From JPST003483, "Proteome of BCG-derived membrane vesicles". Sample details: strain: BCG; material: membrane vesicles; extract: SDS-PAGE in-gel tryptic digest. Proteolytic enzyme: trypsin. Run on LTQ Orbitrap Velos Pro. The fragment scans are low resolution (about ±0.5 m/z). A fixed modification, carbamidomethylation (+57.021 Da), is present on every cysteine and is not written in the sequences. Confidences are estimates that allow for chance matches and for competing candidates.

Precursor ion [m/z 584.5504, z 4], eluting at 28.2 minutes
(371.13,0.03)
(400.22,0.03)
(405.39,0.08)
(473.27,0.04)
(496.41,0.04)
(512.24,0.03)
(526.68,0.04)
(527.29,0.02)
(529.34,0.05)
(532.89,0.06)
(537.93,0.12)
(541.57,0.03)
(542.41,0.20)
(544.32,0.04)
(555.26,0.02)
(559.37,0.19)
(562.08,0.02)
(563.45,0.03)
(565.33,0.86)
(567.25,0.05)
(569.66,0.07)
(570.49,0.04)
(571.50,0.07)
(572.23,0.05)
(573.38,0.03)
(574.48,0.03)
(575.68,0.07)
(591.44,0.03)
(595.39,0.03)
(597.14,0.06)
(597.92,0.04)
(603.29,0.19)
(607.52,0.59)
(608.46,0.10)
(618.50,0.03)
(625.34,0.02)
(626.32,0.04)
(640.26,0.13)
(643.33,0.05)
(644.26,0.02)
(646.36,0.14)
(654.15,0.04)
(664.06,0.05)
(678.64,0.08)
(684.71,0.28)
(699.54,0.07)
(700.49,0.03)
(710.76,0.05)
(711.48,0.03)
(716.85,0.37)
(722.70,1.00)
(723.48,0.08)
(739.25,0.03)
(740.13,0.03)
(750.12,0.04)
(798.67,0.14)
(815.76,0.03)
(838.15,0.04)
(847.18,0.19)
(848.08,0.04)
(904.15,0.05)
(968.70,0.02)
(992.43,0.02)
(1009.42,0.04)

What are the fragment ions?
y5	595.39
y10²⁺	607.52
y10³⁺	405.39
y14²⁺	798.67
y15³⁺ +P	565.33
y16³⁺ +N	603.29
y17³⁺ +E	646.36
y18³⁺ +D	684.71
y19³⁺ +N	722.70
b4	400.22
b5 +E	529.34
b6 +N	643.33
b10	1009.42
y15²⁺ or y7	847.18
b6 iso1	644.26

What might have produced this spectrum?
GLNDENPPTAIPLRHDGLSYR 99%

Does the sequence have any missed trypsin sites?
The chain stayed uncut after R14, which makes 1.

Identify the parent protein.
Conserved membrane protein of uncharacterized function (ERS007681_03043, A0A654TBS8), residues 143 to 163 (other genes whose proteins hold it: 3).

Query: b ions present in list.
b4, b5, b6 and b10.